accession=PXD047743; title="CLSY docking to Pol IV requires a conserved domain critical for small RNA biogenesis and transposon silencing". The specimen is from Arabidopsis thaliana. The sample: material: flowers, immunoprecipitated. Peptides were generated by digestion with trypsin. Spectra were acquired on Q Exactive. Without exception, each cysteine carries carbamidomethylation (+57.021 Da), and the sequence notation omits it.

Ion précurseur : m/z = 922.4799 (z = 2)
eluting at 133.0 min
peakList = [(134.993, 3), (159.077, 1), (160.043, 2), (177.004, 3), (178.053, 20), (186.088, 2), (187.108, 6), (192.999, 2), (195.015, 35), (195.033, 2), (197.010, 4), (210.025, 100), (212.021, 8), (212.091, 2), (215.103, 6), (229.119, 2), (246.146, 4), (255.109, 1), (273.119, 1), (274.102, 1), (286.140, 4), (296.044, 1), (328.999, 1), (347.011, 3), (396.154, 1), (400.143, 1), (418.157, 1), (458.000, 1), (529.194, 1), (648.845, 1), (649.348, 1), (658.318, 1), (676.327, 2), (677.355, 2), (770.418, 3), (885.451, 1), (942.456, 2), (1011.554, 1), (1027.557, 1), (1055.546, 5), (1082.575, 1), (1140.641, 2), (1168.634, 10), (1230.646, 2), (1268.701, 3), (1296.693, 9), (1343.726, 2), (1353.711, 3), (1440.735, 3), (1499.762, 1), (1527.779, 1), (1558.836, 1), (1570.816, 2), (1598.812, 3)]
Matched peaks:
246.146 → y2
676.327 → y7
1230.646 → y12
1343.726 → y13
1558.836 → y15
215.103 → b2
286.140 → b3
770.418 → b7
885.451 → b8
942.456 → b9
1055.546 → b10
1168.634 → b11
1296.693 → b12
648.845 → b12++
1353.711 → b13
677.355 → b13++
1440.735 → b14
1527.779 → b15
1598.812 → b16
229.119 → y2-NH3
658.318 → y7-H2O
187.108 → a2
1027.557 → a10
1140.641 → a11
1268.701 → a12
1570.816 → a16
255.109 → internal QGS-H2O
273.119 → internal QGS
649.348 → b12++ M+1
Best candidate: DVASQIRDGLLQGSSANL - very high
Molecular formula: C76H130N24O29 | Error: +0.9 ppm | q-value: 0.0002 | Observed mass: 1842.945 Da | Residues the ladder does not order: D1-V2, S4-Q5, N17-L18